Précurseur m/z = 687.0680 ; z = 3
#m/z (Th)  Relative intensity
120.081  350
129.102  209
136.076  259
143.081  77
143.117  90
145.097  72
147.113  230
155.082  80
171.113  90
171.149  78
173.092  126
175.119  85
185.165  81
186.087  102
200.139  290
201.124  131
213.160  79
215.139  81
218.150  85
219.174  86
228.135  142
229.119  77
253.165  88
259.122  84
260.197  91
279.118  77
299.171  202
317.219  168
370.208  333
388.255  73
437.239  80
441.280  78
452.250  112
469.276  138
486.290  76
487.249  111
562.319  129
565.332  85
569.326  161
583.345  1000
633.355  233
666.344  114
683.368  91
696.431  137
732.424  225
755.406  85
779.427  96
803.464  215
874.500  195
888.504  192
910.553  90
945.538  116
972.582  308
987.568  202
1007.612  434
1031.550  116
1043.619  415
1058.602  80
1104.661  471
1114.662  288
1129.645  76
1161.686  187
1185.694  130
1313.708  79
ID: NFLKVSILGAAAAAVASASAVK (0.85)
PTMs: none; Chemical formula: C93H159N25O27; Monoisotopic mass: 2058.1837 Da; Bond coverage: 10 of 21; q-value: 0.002; Residues whose order the peaks leave open: N1-G9, S17-S19, A20-V21
Matched peaks:
| m/z | ion |
|---|---|
| 1043.62 | b10 |
| 120.08 | F immonium |
| 972.58 | b9 |
| 1114.66 | b11 |
| 633.36 | y7 |
| 147.11 | y1 |
| 732.42 | y8 |
| 803.46 | y9 |
| 129.10 | y1-H2O |
| 874.50 | y10 |
| 317.22 | y3 |
| 1185.69 | b12 |
| 562.32 | y6 |
| 945.54 | y11 |
Probable second peptide in the scan: NLGAEVVLVGPPTLLPPEIK, 3+, precursor 686.07. Ions: b2 228.14, y2 260.20, y4 486.29, y5 583.35, b7 683.37, y6 696.43, y9 1007.61, y10 1104.66, y11 1161.69

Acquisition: Sonication lysis, ultracentrifugation into soluble and membrane fractions, RapiGest, reduction/alkylation, Trypsin/LysC digestion, C18 stage tip; nanoLC C18 150 min gradient on Orbitrap Exploris 480, DDA top10 HCD. Enzyme: trypsin. Recorded on Orbitrap Exploris 480.